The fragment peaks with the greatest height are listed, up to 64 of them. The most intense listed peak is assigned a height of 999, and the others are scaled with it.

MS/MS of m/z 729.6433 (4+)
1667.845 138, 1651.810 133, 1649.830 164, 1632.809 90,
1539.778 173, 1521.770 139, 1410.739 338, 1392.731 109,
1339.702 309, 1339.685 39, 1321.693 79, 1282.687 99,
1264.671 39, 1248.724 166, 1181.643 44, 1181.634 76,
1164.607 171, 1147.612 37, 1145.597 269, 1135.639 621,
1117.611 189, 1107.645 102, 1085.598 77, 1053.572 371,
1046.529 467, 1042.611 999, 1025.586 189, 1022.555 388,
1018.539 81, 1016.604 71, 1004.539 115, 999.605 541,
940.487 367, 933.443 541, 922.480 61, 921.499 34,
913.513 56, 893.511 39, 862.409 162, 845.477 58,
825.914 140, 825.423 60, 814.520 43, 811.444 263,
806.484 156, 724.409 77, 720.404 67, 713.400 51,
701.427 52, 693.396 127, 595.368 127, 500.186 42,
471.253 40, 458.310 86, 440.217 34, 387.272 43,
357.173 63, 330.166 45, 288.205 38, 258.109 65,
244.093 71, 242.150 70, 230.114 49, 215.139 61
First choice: LTDILHISELLQEAGTQLESEHALVR
Assignment confidence: confident
PTMs: none
Formula: C127H211N35O43
Theoretical neutral mass: 2914.5400 Da
Bonds covered: 21 of 25
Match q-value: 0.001
Stretches of unproven order: L1-T2, I4-H6, V25-R26
Explained peaks:
| m/z | ion |
|---|---|
| 215.139 | b2 |
| 230.114 | internal-TQ |
| 242.150 | internal-LQ |
| 258.109 | internal-QE |
| 330.166 | b3 |
| 387.272 | y3 |
| 458.310 | y4 |
| 595.368 | y5 |
| 693.396 | b6 |
| 724.409 | y6 |
| 806.484 | b7 |
| 811.444 | y7 |
| 825.423 | y15-18^2 |
| 825.914 | y15-17^2 |
| 893.511 | b8 |
| 922.480 | y8-18 |
| 940.487 | y8 |
| 1004.539 | b9-18 |
| 1022.555 | b9 |
| 1053.572 | y9 |
| 1107.645 | a10 |
| 1135.639 | b10 |
| 1164.607 | y10-17 |
| 1181.634 | y10 |
| 1248.724 | b11 |
| 1264.671 | y11-18 |
| 1282.687 | y11 |
| 1321.693 | b24^2 |
| 1339.702 | y12 |
| 1392.731 | y13-18 |
| 1410.739 | y13 |
| 1521.770 | y14-18 |
| 1539.778 | y14 |
| 1649.830 | y15-18 |
| 1667.845 | y15 |

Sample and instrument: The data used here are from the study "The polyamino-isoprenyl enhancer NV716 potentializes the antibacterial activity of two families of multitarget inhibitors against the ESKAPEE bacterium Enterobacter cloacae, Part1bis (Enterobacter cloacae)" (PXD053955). The specimen is from Enterobacter cloacae. The sample: strain: ATCC 23355; material: cell lysate; extract: streptavidin enrichment of click-labelled proteins. Digest: trypsin. The peptides were measured on Q Exactive Plus. The software merged each recognised isotope cluster into one peak at charge 1.